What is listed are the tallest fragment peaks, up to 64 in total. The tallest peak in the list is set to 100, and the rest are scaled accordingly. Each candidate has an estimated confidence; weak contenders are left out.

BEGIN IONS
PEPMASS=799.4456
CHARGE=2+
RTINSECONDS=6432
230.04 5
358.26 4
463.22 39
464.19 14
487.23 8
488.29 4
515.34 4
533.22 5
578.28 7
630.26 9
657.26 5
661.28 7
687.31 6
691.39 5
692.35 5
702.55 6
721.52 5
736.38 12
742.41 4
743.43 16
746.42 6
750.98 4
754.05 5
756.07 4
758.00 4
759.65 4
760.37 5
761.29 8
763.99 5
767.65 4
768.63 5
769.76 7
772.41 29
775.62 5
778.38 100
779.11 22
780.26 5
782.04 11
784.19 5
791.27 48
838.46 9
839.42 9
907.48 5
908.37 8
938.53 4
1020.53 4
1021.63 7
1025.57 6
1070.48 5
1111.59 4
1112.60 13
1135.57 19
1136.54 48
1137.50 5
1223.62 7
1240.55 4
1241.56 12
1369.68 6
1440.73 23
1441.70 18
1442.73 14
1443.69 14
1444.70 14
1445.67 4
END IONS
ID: [TMT6plex]-QESSVFLDSK[TMT6plex] [firm]
Monoisotopic mass: 1596.8765 Da
Explained intensity: 28%
Cleavages seen: 7 of 9
From protein: Arf-GAP with coiled-coil, ANK repeat and PH domain-containing protein 2 (Acap2, Q6ZQK5)
Organism: Mus musculus
Neutral mass: 1596.877 Da
Residues whose order the peaks leave open: S9-K10
Peaks accounted for: 791.27 -> prec-NH3(2+), 463.22 -> y2, 1135.57 -> b8, 743.43 -> b5-NH3, 464.19 -> y2 isotope, 838.46 -> y5, 487.23 -> b2, 1223.62 -> y9-NH3, 661.28 -> b4, 578.28 -> y3, 691.39 -> y4, 760.37 -> b5, 907.48 -> b6, 1240.55 -> y9, 742.41 -> b5-H2O, 1020.53 -> b7, 1111.59 -> y8

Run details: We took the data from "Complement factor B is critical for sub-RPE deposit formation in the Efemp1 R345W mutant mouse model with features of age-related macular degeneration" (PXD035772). Sampled organism(s): Mus musculus. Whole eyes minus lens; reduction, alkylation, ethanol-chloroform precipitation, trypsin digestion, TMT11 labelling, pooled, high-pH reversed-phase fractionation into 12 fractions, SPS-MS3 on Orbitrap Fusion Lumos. Enzymatic digestion was performed using trypsin. Data were collected with CID fragmentation on Orbitrap Fusion Lumos. Low-resolution MS/MS; allow 0.5 m/z on fragment masses.